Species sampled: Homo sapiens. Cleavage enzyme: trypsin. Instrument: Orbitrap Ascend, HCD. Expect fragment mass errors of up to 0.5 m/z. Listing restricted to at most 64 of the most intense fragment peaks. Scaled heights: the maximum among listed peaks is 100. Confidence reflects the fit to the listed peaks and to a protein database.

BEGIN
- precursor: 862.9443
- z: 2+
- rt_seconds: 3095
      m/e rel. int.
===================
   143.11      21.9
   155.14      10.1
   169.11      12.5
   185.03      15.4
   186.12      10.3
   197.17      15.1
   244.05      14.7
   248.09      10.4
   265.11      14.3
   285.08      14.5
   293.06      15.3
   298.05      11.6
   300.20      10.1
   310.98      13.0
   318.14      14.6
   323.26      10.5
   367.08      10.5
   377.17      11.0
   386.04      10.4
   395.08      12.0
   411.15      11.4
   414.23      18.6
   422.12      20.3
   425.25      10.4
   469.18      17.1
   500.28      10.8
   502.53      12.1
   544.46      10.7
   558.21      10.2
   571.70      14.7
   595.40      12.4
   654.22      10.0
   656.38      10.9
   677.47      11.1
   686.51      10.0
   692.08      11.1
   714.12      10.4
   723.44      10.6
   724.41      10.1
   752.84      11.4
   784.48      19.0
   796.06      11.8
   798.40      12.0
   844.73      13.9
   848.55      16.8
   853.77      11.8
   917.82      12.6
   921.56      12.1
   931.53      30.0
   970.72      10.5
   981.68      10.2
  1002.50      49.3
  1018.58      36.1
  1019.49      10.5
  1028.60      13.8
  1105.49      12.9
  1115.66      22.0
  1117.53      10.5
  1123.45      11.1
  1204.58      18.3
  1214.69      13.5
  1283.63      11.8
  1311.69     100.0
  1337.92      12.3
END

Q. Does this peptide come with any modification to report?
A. Yes, list a heavy SILAC label on R16.

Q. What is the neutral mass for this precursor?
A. Subtract 1.00728 from the m/z and multiply the result by 2: 1723.874 Da.

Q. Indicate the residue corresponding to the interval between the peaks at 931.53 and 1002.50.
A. The difference is 70.97, which corresponds to alanine (A), residue mass 71.04.

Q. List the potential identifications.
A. VANEPVLAFTQGSPER(+10.01), 0.99

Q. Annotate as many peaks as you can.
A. 143.11 is a2; 185.03 is y1; 285.08 is b3; 411.15 is y3; 414.23 is b4; 656.38 is y12++; 723.44 is b7; 784.48 is y7; 931.53 is y8; 1002.50 is y9; 1115.66 is y10; 1214.69 is y11; 1311.69 is y12

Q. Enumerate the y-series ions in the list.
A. y1, y3, y7, y8, y9, y10, y11 and y12.

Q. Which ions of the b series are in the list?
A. b3, b4 and b7.